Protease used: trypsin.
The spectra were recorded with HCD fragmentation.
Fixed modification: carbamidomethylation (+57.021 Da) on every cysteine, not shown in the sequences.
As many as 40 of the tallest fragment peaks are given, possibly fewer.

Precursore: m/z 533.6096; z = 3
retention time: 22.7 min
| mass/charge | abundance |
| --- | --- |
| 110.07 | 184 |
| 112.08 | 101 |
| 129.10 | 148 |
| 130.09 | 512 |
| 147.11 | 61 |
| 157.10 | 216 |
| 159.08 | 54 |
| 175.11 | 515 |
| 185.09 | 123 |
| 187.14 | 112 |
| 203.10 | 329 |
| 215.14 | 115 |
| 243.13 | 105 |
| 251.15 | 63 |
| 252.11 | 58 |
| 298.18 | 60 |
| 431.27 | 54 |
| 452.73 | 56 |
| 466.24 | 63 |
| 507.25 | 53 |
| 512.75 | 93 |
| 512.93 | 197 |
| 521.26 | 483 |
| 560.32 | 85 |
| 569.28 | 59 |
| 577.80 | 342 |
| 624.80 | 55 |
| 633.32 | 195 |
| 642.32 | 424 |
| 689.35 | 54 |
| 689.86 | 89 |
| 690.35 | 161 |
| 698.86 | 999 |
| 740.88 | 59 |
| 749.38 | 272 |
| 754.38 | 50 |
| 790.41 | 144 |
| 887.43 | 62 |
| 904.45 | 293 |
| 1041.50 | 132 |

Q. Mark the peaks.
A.
mz,ion
147.11,y1 +K
431.27,y3 +RQ
560.32,y4 +E
689.35,y5 +E
790.41,y6 +T
904.45,y7 +N
452.73,y7++
1041.50,y8 +H
521.26,y8++
577.80,y9++ +I
642.32,y10++ +E
698.86,y11++ +L
749.38,y12++ +T
203.10,b2 +TT
129.10,y1-H2O
130.09,y1-NH3
887.43,y7-NH3
512.75,y8-NH3++
633.32,y10-H2O++
689.86,y11-H2O++
690.35,y11-NH3++
185.09,b2-H2O
298.18,b3-H2O
175.11,a2
187.14,int. TL-CO
215.14,int. TL
243.13,int. LE
251.15,int. IH
252.11,int. HN
466.24,int. IHNT
110.07,imm H

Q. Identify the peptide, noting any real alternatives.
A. TTLEIHNTEERQK
Confidence: 0.99

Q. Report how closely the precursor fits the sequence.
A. The error is +0.6 ppm, given a calculated m/z of 533.6093.

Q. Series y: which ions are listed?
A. y1, y3, y4, y5, y6, y7, y8, y9, y10, y11 and y12.

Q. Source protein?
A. Tyrosine-protein phosphatase non-receptor type 9 (PTPN9, P43378), residues 445 to 457.